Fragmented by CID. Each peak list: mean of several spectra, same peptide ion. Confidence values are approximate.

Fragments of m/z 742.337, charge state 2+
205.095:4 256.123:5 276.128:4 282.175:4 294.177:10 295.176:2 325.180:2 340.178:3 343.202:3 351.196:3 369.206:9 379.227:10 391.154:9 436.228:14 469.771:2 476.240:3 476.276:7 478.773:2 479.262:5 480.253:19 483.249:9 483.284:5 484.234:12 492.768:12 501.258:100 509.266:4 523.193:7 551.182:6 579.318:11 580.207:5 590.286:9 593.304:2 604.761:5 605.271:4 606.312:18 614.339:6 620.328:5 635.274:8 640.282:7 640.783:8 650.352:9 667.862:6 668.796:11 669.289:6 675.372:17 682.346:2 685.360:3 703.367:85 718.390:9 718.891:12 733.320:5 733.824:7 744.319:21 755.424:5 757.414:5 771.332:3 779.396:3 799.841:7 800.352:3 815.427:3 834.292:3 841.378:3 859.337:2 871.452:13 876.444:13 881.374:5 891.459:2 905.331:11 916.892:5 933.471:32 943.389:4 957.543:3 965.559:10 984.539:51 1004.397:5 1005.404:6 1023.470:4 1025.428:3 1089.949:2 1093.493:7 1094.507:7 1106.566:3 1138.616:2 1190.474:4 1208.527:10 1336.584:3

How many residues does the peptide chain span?
13 residues in total.

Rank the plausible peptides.
- FGAN(deam)C(cam)GPEAVWFK [secure]

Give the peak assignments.
y2 = 294.18, y3 = 480.25, y4 = 579.32, y5 = 650.35, y6 = 779.40, y7 = 876.44, y8 = 933.47, y9 = 1093.49, y10 = 1208.53, y10^2 = 604.76, y11^2 = 640.28, y12 = 1336.58, y12^2 = 668.80, b2 = 205.10, b3 = 276.13, b4 = 391.15, b5 = 551.18, b8 = 834.29, b9 = 905.33, b10 = 1004.40, b11 = 1190.47, a5 = 523.19, p-18^2 = 733.32, p-17^2 = 733.82, y2 M+1 = 295.18, y10^2 M+1 = 605.27, y11^2 M+1 = 640.78, y12^2 M+1 = 669.29, b10 M+1 = 1005.40, y9 M+1 = 1094.51

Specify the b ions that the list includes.
b2, b3, b4, b5, b8, b9, b10 and b11.